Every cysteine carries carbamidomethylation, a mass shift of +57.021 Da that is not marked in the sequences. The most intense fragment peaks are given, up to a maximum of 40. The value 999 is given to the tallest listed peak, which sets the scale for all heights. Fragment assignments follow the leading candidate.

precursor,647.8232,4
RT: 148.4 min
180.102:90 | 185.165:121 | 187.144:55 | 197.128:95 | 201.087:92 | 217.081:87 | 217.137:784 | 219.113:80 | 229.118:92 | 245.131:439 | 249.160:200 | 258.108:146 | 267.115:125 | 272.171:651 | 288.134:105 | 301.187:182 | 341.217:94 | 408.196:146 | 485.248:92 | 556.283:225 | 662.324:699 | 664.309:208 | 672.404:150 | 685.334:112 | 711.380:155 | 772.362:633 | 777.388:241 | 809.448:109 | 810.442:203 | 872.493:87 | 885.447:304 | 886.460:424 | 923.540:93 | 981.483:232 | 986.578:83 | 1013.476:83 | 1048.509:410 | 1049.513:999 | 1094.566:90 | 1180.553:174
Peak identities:
485.248 → y_3
556.283 → y_4
685.334 → y_5
772.362 → y_6
885.447 → y_7
1048.509 → y_8
1049.513 → y_8 M+1
Best match: (carb)-NTPVKCAGAPQKIMYLSEAYFR picked at isotope +1
ID confidence: low
Next best: (carb)-N(deam)TPVKCAGAPQKIMYLSEAYFR (very low); (carb)-NTPVKCAGAPQ(deam)KIMYLSEAYFR (very low)
Protein match: Sulfide:quinone oxidoreductase, mitochondrial (SQOR, Q9Y6N5)
Protein positions: 196-217
Species: Homo sapiens

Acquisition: Taxonomy: Homo sapiens. The sample: material: colon mucosa biopsy; clinical group: rheumatoid arthritis, gastrointestinal healthy; method: label-free LC-MS/MS, Q Exactive Plus, positive DDA. Ions fragmented via HCD.